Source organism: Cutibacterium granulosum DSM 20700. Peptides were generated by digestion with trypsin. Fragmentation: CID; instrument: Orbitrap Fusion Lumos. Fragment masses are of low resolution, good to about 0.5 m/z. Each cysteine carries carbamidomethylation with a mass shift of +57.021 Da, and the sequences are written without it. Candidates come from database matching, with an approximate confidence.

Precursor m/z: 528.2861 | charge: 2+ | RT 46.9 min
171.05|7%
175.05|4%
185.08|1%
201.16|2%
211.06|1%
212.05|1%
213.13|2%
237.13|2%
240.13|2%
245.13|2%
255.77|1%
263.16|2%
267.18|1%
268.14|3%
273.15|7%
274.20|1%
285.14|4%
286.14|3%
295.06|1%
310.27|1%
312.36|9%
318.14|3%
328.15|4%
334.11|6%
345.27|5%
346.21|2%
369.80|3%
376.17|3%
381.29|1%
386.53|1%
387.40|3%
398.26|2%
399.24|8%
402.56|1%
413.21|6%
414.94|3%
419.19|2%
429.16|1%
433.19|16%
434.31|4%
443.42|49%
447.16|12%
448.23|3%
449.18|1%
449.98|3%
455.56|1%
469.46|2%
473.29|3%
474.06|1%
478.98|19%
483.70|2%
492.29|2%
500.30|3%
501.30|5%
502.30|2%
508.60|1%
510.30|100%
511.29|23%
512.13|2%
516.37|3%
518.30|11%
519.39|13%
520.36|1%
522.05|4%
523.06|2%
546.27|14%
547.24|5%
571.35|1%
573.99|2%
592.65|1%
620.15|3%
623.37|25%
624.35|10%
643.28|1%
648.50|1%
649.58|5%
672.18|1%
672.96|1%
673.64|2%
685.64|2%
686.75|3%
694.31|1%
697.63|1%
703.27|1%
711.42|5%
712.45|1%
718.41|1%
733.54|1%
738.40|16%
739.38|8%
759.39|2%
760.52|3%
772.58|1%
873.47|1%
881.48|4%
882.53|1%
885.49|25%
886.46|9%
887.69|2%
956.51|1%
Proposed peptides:
1) VAFDLPTHR	confident
Elemental formula: C48H74N14O13; Mass error: +1.6 ppm; Bond coverage: 7 of 8; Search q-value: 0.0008; Protein match: methylmalonyl-CoA mutase (H641_07687, U1GFN7); Organism: Cutibacterium granulosum; Order not shown by the fragments: T7-H8
Annotation:
171.05 → b(2)
175.05 → y(1)
312.36 → y(5)++ or y(2)
318.14 → b(3)
369.80 → y(6)++
413.21 → y(3)
433.19 → b(4)
434.31 → b(4) 13C
443.42 → y(7)++
478.98 → y(8)++
492.29 → y(4)-H2O
510.30 → y(4)
511.29 → y(4) 13C
518.30 → a(5)
519.39 → precursor-H2O++
546.27 → b(5)
547.24 → b(5) 13C
623.37 → y(5)
624.35 → y(5) 13C
738.40 → y(6)
739.38 → y(6) 13C
881.48 → b(8)
882.53 → b(8) 13C
885.49 → y(7)
886.46 → y(7) 13C